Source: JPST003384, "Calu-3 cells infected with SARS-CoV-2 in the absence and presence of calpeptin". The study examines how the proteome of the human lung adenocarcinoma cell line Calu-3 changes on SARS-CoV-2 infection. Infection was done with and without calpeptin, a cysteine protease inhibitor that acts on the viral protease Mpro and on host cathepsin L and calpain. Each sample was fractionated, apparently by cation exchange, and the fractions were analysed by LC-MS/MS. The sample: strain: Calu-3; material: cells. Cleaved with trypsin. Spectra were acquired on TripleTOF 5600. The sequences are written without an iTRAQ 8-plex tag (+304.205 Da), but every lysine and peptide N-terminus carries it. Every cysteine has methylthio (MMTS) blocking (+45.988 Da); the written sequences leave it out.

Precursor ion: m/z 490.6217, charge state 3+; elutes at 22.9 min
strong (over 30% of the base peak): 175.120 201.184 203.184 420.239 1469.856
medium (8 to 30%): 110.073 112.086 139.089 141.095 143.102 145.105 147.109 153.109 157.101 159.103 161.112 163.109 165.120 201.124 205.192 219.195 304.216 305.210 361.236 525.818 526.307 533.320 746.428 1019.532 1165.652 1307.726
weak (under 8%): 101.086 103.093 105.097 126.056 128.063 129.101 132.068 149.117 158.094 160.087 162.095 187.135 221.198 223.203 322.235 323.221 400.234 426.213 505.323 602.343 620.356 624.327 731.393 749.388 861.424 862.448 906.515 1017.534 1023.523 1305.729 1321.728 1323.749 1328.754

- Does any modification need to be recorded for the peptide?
  The answer is no.

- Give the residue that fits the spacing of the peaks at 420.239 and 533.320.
  The gap equals 113.081 and corresponds to leucine or isoleucine (L/I), which has a residue mass of 113.084.

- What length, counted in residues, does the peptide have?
  Peptide length = 7 residues.

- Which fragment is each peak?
  175.120 is y1 | 304.216 is y2++ | 361.236 is y3++ | 525.818 is y6++ | 420.239 is b1 | 533.320 is b2 | 620.356 is b3 | 749.388 is b4 | 158.094 is y1-NH3 | 602.343 is b3-H2O | 731.393 is b4-H2O | 505.323 is a2 | 1469.856 is prec | 112.086 is imm R-NH3

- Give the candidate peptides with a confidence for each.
  DISENKR
Estimated probability: 98%
Also possible: none

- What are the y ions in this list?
  y1, y2, y3 and y6.